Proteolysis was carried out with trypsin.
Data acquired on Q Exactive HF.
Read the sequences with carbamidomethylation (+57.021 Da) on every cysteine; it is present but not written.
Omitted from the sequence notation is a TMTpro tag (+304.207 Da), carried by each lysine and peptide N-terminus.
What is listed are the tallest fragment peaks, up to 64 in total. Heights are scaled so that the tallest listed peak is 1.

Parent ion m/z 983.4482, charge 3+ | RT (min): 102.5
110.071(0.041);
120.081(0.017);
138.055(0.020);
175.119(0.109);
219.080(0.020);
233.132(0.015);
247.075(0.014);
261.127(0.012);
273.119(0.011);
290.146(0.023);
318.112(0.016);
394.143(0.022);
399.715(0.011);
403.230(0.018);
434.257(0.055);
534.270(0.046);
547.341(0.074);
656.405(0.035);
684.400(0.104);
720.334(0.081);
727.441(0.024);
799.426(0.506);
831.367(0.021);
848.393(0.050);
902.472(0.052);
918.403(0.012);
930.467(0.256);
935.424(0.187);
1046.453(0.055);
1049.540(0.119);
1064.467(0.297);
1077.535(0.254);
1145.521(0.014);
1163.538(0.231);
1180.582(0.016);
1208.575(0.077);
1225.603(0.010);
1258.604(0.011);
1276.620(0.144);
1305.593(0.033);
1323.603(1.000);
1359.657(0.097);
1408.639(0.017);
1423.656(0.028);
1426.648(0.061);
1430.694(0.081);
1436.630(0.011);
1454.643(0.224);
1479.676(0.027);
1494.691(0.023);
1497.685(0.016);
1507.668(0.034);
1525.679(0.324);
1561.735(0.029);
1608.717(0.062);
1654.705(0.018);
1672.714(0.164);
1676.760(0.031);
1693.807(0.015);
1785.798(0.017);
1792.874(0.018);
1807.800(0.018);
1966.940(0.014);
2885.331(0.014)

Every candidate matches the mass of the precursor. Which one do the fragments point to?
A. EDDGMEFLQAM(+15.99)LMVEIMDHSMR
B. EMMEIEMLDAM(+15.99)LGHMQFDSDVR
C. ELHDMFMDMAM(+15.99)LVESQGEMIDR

C

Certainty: very high
Assignments:
  175.119 y1
  290.146 y2
  403.230 y3
  534.270 y4
  720.334 y6
  848.393 y7
  935.424 y8
  1064.467 y9
  1163.538 y10
  1276.620 y11
  1423.656 y12
  1494.691 y13
  434.257 b1
  547.341 b2
  684.400 b3
  799.426 b4
  930.467 b5
  1077.535 b6
  1208.575 b7
  1323.603 b8
  1454.643 b9
  1525.679 b10
  1672.714 b11
  1785.798 b12
  273.119 y2-NH3
  831.367 y7-NH3
  918.403 y8-NH3
  1046.453 y9-H2O
  1145.521 y10-H2O
  1258.604 y11-H2O
  1359.657 y12-CH4SO
  1430.694 y13-CH4SO
  1561.735 y14-CH4SO
  1608.717 y14-NH3
  1676.760 y15-CH4SO
  1807.800 y16-CH4SO
  1305.593 b8-H2O
  1436.630 b9-H2O
  1507.668 b10-H2O
  1654.705 b11-H2O
  656.405 a3
  902.472 a5
  1049.540 a6
  1180.582 a7
  1426.648 a9
  1497.685 a10
  219.080 int(AM(+15.99))
  233.132 int(M(+15.99)L-CO)
  247.075 int(DM)
  261.127 int(M(+15.99)L)
  318.112 int(DMA)
  394.143 int(DMF)
  110.071 imm(H)
  120.081 imm(F)